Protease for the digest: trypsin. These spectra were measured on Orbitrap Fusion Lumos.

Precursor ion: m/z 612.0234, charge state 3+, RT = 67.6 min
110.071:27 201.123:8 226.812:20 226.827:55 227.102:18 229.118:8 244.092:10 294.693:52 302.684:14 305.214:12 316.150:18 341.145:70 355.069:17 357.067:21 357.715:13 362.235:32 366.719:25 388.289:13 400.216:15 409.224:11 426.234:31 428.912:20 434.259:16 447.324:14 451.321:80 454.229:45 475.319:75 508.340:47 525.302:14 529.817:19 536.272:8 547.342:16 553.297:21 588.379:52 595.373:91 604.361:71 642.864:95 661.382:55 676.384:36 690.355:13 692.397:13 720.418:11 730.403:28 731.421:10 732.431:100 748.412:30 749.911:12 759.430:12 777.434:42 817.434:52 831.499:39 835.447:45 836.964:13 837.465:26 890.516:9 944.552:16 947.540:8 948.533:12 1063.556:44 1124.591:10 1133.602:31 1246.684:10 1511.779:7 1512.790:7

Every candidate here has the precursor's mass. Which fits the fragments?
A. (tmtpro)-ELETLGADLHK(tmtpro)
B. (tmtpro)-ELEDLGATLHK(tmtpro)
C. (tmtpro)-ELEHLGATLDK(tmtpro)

A fits best.

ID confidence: 99%
Peak annotations: imm(H) (110.071) | int GAD (244.092) | y2++ (294.693) | intact tag (305.214) | b1 (434.259) | y1 (451.321) | b2 (547.342) | y2 (588.379) | b3 (676.384) | y10-NH3++ (692.397) | b4 (777.434) | b5 (890.516) | y6 (944.552) | b6 (947.540) | b8 (1133.602) | b9 (1246.684)
Probable co-eluting peptide: (tmtpro)-GIEGSSLDVPENIVHSGK(tmtpro) (4+, m/z 612.34): b2 (475.319) | y2 (508.340) | y3 (595.373) | b3 (604.361) | b4 (661.382) | y4 (732.431) | b5 (748.412) | y5 (831.499) | b6 (835.447) | b7 (948.533) | b8 (1063.556)